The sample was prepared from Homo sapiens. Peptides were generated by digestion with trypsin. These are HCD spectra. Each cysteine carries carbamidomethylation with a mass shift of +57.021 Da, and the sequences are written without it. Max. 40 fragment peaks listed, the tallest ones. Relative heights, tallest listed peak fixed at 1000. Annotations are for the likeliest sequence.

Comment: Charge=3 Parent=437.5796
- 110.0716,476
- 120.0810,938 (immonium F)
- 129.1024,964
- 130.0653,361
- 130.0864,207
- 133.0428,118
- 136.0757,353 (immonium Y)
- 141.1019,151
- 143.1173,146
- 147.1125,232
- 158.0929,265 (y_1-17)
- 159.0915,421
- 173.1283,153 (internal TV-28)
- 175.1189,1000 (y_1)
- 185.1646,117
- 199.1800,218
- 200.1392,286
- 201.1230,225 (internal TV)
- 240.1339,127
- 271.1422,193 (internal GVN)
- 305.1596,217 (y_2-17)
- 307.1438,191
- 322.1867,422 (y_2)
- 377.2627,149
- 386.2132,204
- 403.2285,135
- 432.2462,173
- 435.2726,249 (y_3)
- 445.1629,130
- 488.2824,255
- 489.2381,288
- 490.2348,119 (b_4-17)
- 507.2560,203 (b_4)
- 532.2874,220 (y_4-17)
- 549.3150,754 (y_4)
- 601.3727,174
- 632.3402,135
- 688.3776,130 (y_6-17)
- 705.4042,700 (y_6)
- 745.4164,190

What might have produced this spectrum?
* KYNTVGVNIFR: near certain

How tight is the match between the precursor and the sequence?
Theory gives m/z 437.5787; the error is then +2.1 ppm.

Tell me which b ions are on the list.
b4.

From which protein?
UDP-glucose:glycoprotein glucosyltransferase 2 (UGGT2, Q9NYU1), residues 844 to 854.